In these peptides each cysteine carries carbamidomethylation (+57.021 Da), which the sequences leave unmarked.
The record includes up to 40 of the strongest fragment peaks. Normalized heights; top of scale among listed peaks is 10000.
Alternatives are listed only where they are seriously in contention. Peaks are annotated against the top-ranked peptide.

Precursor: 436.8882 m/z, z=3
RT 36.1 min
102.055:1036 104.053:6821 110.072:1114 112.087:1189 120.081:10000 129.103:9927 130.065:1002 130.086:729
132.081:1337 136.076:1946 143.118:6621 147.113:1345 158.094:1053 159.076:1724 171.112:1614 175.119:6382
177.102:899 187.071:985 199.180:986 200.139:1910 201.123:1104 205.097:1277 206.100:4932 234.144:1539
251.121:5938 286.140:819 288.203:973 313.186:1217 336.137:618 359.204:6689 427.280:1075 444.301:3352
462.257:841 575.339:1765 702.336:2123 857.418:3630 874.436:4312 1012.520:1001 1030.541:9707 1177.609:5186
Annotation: [(175.119, "y1"), (444.301, "y3"), (874.436, "y7"), (1030.541, "y9"), (1177.609, "y10"), (336.137, "b3"), (158.094, "y1-NH3"), (427.280, "y3-NH3"), (857.418, "y7-NH3"), (1012.520, "y9-H2O"), (251.121, "a2"), (177.102, "internal FG-CO"), (205.097, "internal FG"), (104.053, "M immonium"), (112.087, "R-NH3 immonium"), (120.081, "F immonium")]
Putative IDs:
- MFGVSNNDIRR (prob. 0.99)
Modifications: none
Elemental formula: C54H89N19O17S
Calculated mass: 1307.6405 Da
Mass error: +1.8 ppm

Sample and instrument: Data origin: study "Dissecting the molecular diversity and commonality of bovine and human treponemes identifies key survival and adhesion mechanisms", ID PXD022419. Recorded for this sample: material: cell pellet. Peptides were produced with trypsin as the protease. Spectrometer: Q Exactive.